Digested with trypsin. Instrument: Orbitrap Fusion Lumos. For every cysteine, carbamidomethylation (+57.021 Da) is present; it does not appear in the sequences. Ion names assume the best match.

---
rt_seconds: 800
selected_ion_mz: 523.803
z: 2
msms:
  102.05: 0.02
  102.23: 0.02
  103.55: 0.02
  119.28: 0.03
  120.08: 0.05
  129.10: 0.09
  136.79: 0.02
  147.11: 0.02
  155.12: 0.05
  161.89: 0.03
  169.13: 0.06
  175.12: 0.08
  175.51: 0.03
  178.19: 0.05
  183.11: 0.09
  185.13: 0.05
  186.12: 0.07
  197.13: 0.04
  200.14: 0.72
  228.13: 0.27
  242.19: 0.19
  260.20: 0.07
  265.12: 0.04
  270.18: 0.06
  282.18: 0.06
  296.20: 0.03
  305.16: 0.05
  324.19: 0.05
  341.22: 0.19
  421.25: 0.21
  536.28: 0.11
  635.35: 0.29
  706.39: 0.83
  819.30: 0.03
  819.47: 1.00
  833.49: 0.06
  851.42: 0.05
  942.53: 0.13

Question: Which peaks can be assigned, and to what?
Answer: 120.08 is immonium F; 175.12 is y1; 185.13 is int LA; 200.14 is a2; 228.13 is b2; 305.16 is y2-NH3; 324.19 is b3-NH3; 341.22 is b3; 421.25 is y3; 536.28 is y4; 635.35 is y5; 706.39 is y6; 819.47 is y7

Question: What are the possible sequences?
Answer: NLLAVDVFR
Conf.: very strong, 99%

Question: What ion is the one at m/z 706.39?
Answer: The peak at m/z 706.39 is y6: the last 6 residues (AVDVFR), charge 1+.

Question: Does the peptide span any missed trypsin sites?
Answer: There are none.

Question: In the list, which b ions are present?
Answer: b2 and b3.